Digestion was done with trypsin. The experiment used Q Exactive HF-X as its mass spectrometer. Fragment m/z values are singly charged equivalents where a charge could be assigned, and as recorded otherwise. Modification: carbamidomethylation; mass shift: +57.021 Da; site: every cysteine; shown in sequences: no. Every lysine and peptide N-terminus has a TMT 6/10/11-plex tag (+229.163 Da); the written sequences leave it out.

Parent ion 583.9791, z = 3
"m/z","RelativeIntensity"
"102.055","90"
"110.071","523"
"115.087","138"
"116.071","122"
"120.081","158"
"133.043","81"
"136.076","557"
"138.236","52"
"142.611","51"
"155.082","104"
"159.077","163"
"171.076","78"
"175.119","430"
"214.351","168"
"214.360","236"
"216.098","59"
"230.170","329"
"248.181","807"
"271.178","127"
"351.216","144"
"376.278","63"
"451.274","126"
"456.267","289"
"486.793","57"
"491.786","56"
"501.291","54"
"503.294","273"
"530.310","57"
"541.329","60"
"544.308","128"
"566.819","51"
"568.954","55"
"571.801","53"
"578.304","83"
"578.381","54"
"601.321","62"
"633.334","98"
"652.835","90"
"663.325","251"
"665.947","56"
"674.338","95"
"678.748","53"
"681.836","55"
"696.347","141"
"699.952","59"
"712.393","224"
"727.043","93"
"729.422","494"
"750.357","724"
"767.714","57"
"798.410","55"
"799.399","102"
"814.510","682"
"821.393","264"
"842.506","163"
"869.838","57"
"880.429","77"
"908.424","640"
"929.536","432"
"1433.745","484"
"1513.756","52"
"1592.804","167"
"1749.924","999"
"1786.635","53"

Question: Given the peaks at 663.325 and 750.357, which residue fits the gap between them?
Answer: The gap equals 87.032 and corresponds to serine (S), which has a residue mass of 87.032.

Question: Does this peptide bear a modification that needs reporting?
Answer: No reportable modification.

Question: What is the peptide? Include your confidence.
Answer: RATGNLSASCGSALR (confident)

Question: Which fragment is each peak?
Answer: [(1749.924, "precursor"), (750.357, "y(7)"), (814.510, "a(6)"), (908.424, "y(9)"), (729.422, "b(5)"), (929.536, "b(7)"), (175.119, "y(1)"), (230.170, "tag ion"), (456.267, "b(7)-H2O^2"), (503.294, "y(5)"), (821.393, "y(8)"), (663.325, "y(6)"), (712.393, "b(5)-NH3"), (842.506, "b(6)"), (696.347, "b(12)^2"), (544.308, "b(9)^2"), (271.178, "y(2)-NH3"), (652.835, "b(11)^2"), (578.304, "precursor-NH3^3"), (133.043, "C(cam) immonium"), (541.329, "b(3)-NH3"), (216.098, "internal-GSA"), (491.786, "b(8)-H2O^2")]

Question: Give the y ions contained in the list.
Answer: y1, y5, y6, y7, y8 and y9.